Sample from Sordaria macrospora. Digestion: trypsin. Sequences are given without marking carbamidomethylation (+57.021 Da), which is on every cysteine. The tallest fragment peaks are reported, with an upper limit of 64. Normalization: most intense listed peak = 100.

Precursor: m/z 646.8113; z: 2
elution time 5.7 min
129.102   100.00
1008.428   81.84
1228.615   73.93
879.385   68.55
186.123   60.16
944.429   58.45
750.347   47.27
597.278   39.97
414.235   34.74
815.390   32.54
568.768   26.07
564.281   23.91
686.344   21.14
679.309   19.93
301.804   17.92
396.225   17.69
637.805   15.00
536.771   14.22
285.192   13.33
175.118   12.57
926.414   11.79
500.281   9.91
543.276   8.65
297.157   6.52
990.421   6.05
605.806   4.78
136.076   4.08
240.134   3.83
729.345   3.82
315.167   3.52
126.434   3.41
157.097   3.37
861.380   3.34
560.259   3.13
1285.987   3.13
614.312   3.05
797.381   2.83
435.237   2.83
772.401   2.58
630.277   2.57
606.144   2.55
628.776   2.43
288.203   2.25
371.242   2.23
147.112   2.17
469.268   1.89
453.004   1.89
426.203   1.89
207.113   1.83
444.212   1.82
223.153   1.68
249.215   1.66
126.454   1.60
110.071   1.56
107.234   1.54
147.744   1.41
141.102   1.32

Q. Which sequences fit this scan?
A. VGKEEADEM[+15.9949]IR (99%)

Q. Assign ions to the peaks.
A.
- a2, 129.102
- y8, 1008.428
- y7, 879.385
- int(GK), 186.123
- y8-CH4SO, 944.429
- y6, 750.347
- y10++, 597.278
- b4, 414.235
- y7-CH4SO, 815.390
- y9++, 568.768
- y4, 564.281
- y6-CH4SO, 686.344
- y5, 679.309
- b4-H2O, 396.225
- parent-H2O++, 637.805
- b3, 285.192
- y1, 175.118
- y4-CH4SO, 500.281
- b5, 543.276
- int(GKE-H2O), 297.157
- y8-H2O, 990.421
- b7, 729.345
- int(GKE), 315.167
- b2, 157.097
- y7-H2O, 861.380
- y9-NH3++, 560.259
- b6, 614.312
- y3, 435.237
- y2, 288.203
- y3-CH4SO, 371.242
- int(GKEE), 444.212

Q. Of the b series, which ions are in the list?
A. b2, b3, b4, b5, b6 and b7.

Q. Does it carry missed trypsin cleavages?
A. It contains 1, located after K3.

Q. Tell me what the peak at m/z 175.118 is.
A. The ion y1 accounts for m/z 175.118: the last residue (R), charge 1+.